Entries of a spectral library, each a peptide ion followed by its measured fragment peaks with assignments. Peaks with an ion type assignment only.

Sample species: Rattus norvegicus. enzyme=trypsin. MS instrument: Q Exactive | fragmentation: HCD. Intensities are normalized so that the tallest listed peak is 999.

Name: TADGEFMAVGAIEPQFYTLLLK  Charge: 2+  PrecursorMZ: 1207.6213
• [187.072, 53] = internal-AD
• [226.119, 75] = internal-PQ
• [260.197, 53] = y2
• [279.116, 57] = internal-FM
• [288.119, 78] = b3
• [302.099, 105] = internal-DGE
• [334.140, 120] = internal-GEF
• [350.154, 66] = internal-FMA
• [373.137, 48] = internal-ADGE
• [373.188, 78] = internal-PQF
• [373.282, 65] = y3
• [449.164, 86] = internal-DGEF
• [456.171, 158] = b5-H2O
• [474.182, 124] = b5
• [486.363, 55] = y4
• [587.412, 116] = y5
• [603.240, 193] = b6-H2O
• [621.250, 125] = b6
• [637.294, 64] = internal-PQFYT
• [734.279, 162] = b7-H2O
• [750.480, 83] = y6
• [752.291, 118] = b7
• [805.319, 249] = b8-H2O
• [823.329, 175] = b8
• [897.547, 70] = y7
• [904.384, 90] = b9-H2O
• [922.399, 88] = b9
• [1032.443, 51] = b11-H2O
• [1050.456, 60] = b11
• [1122.656, 679] = y9
• [1251.697, 336] = y10
• [1364.781, 270] = y11
• [1435.823, 196] = y12
• [1492.842, 999] = y13
• [1591.908, 368] = y14
• [1662.946, 289] = y15
• [1793.994, 122] = y16
Estimated confidence: 99%

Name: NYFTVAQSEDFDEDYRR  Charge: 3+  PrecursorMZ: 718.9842
• [173.129, 59] = internal-TV-CO
• [175.119, 172] = y1
• [200.104, 44] = internal-AQ
• [201.124, 64] = internal-TV
• [231.114, 54] = internal-FT-H2O
• [249.123, 66] = internal-FT
• [250.119, 999] = a2
• [260.102, 95] = b2-H2O
• [278.114, 264] = b2
• [425.180, 185] = b3
• [494.283, 169] = y3
• [500.726, 98] = y7^2
• [508.218, 49] = b4-H2O
• [666.283, 46] = y10^2
• [730.307, 59] = y11^2
• [738.351, 110] = y5
• [765.825, 321] = y12^2
• [815.361, 186] = y13^2
• [857.372, 46] = y14-NH3^2
• [865.883, 359] = y14^2
• [930.409, 55] = y15-H2O^2
• [939.418, 485] = y15^2
• [1000.440, 91] = y7
• [1314.518, 59] = y10-NH3
Estimated confidence: 99%

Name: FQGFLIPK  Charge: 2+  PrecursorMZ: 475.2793
• [147.113, 150] = y1
• [177.102, 46] = internal-GF-CO
• [205.098, 92] = internal-GF
• [226.155, 126] = y2-H2O
• [244.166, 999] = y2
• [248.140, 22] = a2
• [259.106, 112] = b2-NH3
• [276.135, 159] = b2
• [316.128, 22] = b3-NH3
• [318.181, 369] = internal-GFL
• [333.154, 89] = b3
• [357.249, 66] = y3
• [431.262, 48] = internal-GFLI
• [446.239, 55] = internal-QGFL
• [674.421, 198] = y6
• [785.446, 56] = b7-H2O
• [802.478, 30] = y7
Estimated confidence: 99%

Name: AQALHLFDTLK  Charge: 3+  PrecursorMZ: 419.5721
• [147.113, 999] = y1
• [172.109, 107] = a2
• [183.077, 534] = b2-NH3
• [187.145, 98] = internal-TL-CO
• [200.103, 460] = b2
• [215.141, 81] = internal-TL
• [223.155, 231] = internal-LH-CO
• [251.151, 460] = internal-LH
• [260.198, 228] = y2
• [271.141, 107] = b3
• [322.188, 544] = internal-ALH
• [361.244, 428] = y3
• [435.274, 128] = internal-ALHL
• [476.269, 240] = y4
• [513.246, 141] = internal-HLFD
• [529.308, 100] = y9^2
• [623.339, 510] = y5
• [736.420, 648] = y6
• [873.481, 355] = y7
Estimated confidence: 99%

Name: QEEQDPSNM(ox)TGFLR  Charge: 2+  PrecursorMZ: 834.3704
• [175.119, 280] = y1
• [213.088, 167] = internal-DP
• [230.114, 99] = a2
• [240.098, 392] = b2-H2O
• [241.082, 330] = b2-NH3
• [244.094, 147] = internal-QD
• [258.110, 350] = b2
• [288.203, 113] = y2
• [369.142, 169] = b3-H2O
• [370.123, 131] = b3-NH3
• [387.151, 214] = b3
• [492.290, 93] = y4
• [497.201, 83] = b4-H2O
• [498.183, 67] = b4-NH3
• [519.752, 60] = y9^2
• [593.343, 98] = y5
• [612.226, 329] = b5-H2O
• [613.217, 141] = b5-NH3
• [630.240, 70] = b5
• [790.417, 79] = y7-CH4SO
• [854.410, 79] = y7
• [941.442, 118] = y8
• [974.506, 596] = y9-CH4SO
• [1038.504, 999] = y9
• [1089.533, 99] = y10-CH4SO
• [1153.528, 218] = y10
Estimated confidence: 99%